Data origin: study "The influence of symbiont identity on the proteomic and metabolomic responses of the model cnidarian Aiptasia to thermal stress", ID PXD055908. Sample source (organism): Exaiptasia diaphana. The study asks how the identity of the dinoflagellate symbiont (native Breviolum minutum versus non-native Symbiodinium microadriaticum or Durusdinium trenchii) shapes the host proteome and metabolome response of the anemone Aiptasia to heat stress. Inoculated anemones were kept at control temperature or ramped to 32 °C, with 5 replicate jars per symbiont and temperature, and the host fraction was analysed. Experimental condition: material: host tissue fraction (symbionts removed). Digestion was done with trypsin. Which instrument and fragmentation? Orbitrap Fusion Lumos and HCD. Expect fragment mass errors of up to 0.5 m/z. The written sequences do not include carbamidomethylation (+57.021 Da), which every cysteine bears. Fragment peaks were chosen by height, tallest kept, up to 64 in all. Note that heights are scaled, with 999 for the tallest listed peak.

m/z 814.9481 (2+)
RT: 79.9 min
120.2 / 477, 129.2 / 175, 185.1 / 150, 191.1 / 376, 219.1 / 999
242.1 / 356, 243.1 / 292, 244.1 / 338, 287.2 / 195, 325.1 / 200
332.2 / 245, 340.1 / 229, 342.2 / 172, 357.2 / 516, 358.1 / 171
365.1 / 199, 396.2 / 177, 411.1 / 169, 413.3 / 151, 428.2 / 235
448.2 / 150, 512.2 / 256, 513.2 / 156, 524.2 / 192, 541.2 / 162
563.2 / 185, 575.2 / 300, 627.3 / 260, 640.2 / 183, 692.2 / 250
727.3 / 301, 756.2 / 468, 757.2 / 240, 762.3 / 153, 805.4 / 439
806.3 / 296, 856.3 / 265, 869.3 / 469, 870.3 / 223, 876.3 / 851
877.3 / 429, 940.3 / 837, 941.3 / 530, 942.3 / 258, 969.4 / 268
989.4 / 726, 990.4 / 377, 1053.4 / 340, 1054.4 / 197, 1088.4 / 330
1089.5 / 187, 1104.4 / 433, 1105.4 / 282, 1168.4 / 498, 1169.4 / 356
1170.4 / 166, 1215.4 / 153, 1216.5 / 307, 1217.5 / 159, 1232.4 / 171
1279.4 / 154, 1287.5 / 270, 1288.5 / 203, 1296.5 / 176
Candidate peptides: {"QNVAQVLNGIQAFAR": "98%"}
PTMs: none
Calculated monoisotopic mass: 1627.8794 Da
Share of listed intensity explained: 32%
Observed mass: 1627.882 Da
Fragment matches: immonium F = 120.2, b3-NH3+ = 325.1, b3+ = 342.2, b4-NH3+ = 396.2, b4+ = 413.3, b5-NH3+ = 524.2, b5+ = 541.2, b6+ = 640.2, y7+ = 762.3, parent-H2O++ = 805.4, y8+ = 876.3, y8+ M+1 = 877.3, y9+ = 989.4, y9+ M+1 = 990.4, y10+ = 1088.4, y10+ M+1 = 1089.5, y11+ = 1216.5, y11+ M+1 = 1217.5, y12+ = 1287.5, y12+ M+1 = 1288.5